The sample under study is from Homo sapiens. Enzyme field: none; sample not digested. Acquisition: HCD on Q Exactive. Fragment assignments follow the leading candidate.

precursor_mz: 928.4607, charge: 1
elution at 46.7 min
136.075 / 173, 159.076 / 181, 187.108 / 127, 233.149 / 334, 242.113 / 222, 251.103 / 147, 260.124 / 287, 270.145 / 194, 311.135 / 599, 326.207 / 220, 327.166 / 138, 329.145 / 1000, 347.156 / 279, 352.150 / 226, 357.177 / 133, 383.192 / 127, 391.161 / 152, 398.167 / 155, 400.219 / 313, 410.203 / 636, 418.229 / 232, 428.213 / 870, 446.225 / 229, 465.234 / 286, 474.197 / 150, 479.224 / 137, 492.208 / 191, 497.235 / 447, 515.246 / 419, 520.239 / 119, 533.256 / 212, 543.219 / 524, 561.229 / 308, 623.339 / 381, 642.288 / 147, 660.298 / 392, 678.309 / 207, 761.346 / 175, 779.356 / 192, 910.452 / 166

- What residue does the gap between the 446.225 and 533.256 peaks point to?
  Spacing 87.031 -> serine (S), residue mass 87.032.

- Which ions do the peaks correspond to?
  m/z 233.149: y2
m/z 159.076: b2
m/z 260.124: b3
m/z 347.156: b4
m/z 446.225: b5
m/z 533.256: b6
m/z 465.234: y4-H2O
m/z 329.145: b4-H2O
m/z 428.213: b5-H2O
m/z 515.246: b6-H2O
m/z 678.309: b7-H2O
m/z 779.356: b8-H2O
m/z 418.229: a5
m/z 910.452: parent-H2O
m/z 187.108: int(SV)
m/z 251.103: int(SY)
m/z 352.150: int(SYT)
m/z 136.075: imm(Y)

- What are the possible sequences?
  SATSVSYTL (99%)

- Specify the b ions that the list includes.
  b2, b3, b4, b5 and b6.

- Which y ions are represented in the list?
  y2.